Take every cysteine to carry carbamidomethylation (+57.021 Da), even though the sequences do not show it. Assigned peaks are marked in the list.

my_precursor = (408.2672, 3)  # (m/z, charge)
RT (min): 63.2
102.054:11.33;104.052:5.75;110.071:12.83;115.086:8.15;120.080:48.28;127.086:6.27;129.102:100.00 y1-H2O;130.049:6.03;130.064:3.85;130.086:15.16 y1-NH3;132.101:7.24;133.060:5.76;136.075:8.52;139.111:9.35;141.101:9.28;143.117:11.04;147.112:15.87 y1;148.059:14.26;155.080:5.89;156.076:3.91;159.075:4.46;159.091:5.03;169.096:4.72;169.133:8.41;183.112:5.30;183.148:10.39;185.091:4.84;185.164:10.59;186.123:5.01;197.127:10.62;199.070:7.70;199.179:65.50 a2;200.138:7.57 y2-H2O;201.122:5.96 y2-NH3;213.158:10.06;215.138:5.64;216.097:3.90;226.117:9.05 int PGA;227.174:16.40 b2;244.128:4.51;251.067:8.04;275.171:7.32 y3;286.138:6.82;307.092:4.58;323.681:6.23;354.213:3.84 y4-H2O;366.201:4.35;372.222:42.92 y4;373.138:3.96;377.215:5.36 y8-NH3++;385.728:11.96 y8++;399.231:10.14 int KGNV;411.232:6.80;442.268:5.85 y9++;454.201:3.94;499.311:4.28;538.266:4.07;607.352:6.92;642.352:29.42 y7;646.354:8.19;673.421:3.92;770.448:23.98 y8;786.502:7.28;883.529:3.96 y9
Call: LLLIKGNVPGAK (prob. 99%)
Calculated mass: 1221.7809 Da | Precursor error: -0.9 ppm | Matched intensity: 51% | Cleavages seen: 7 of 11 | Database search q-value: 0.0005 | Source protein: Large ribosomal subunit protein uL3 (rplC, P42920) | Precursor neutral mass: 1221.780 Da

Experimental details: Sample origin: Bacillus subtilis subsp. subtilis str. 168. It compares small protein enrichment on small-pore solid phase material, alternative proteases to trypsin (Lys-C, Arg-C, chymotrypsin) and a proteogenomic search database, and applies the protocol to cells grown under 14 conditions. Sample details: strain: 168 trp+; material: cells (intracellular proteins); extract: Lys-C digest; method: Q Exactive, HCD. Enzyme: trypsin. Fragmentation technique: HCD.